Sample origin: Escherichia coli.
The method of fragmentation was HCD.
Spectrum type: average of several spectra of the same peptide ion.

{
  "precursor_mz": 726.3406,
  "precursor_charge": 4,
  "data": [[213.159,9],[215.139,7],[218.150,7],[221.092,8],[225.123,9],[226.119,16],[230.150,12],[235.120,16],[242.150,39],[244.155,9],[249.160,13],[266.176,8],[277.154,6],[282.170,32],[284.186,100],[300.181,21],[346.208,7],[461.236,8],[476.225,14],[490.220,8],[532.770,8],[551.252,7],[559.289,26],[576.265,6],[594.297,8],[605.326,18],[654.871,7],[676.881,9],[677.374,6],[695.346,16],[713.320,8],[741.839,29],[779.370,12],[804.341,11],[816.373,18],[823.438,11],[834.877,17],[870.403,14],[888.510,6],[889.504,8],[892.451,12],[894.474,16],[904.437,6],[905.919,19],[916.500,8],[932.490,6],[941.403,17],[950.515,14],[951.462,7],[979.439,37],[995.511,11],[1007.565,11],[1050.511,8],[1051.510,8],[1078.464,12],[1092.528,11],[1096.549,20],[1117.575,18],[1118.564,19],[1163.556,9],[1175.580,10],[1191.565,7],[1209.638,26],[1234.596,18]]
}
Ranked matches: {"SSGGARWNYLAAWGYALHHNNN[+0.9840]DQAK": "moderate, 80%", "SSGGARWNYLAAWGYALHHN[+0.9840]NNDQAK": "very weak, 10%", "SSGGARWNYLAAWGYALHHNN[+0.9840]NDQAK": "very weak, 10%"}
These differ only in where the modification sits.
From protein: Sulfate-binding protein (sbp, P0AG78)
Organism: Escherichia coli
Fragment assignments for the first candidate: 979.439: b9, 741.839: y13(2+), 905.919: y16(2+), 816.373: b8, 1234.596: b12, 834.877: y14(2+), 941.403: y8, 870.403: y15(2+), 1078.464: y9, 804.341: y7, 1092.528: b10, 1163.556: b11, 490.220: b9(2+), 713.320: y12(2+), 461.236: y4, 218.150: y2, 1191.565: y10, 346.208: y3, 904.437: b17-17(2+), 576.265: y5